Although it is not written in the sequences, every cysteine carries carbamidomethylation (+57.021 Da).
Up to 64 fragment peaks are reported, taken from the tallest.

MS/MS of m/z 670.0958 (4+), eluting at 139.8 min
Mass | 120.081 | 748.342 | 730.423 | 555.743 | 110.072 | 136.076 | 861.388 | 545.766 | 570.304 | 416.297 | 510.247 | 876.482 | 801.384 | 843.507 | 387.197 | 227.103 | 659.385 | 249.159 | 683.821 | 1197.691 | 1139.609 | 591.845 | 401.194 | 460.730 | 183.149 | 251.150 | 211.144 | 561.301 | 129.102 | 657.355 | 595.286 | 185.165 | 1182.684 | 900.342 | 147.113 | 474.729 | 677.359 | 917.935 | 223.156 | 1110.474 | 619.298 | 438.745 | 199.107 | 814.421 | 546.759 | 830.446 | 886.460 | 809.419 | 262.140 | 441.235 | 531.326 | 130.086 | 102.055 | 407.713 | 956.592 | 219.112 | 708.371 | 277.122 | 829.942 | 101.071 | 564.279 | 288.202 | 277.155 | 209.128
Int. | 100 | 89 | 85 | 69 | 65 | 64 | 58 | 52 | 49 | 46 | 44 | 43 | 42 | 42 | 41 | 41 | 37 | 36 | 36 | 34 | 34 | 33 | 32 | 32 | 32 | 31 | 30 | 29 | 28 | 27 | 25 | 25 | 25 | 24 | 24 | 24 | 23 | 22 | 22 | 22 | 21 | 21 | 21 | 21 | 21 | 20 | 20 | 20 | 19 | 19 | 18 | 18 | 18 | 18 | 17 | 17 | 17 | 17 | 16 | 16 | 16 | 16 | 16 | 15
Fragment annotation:
147.113: y1
416.297: y3
531.326: y4
659.385: y5
730.423: y6
843.507: y7
956.592: y8
1182.684: y10
591.845: y10^2+
829.942: y14^2+
801.384: b7
401.194: b7^2+
474.729: b8^2+
510.247: b9^2+
545.766: b10^2+
619.298: b11^2+
683.821: b12^2+
748.342: b13^2+
861.388: b15^2+
917.935: b16^2+
129.102: y1-H2O
130.086: y1-NH3
199.107: int EP-CO
219.112: int FA
227.103: int EP
101.071: Imm-Q
102.055: Imm-E
110.072: Imm-H
120.081: Imm-F
136.076: Imm-Y
830.446: y14^2+ iso1
Possible identities:
1. YMVRGGHFAAFEEPELLAQDIRK, 0.99
Error: +2.2 ppm; Backbone bonds with an ion: 14 of 22; From protein: Epoxide hydrolase 1 (EPHX1, P07099); Protein's organism: Homo sapiens; Stretches of unproven order: Y1-H7, P14-E15, I21-R22

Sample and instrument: organism=Homo sapiens. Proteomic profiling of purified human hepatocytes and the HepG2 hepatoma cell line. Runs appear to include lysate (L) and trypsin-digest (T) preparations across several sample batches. Conditions of this sample: method: Q Exactive, LC-MS/MS. The fragmentation method was HCD.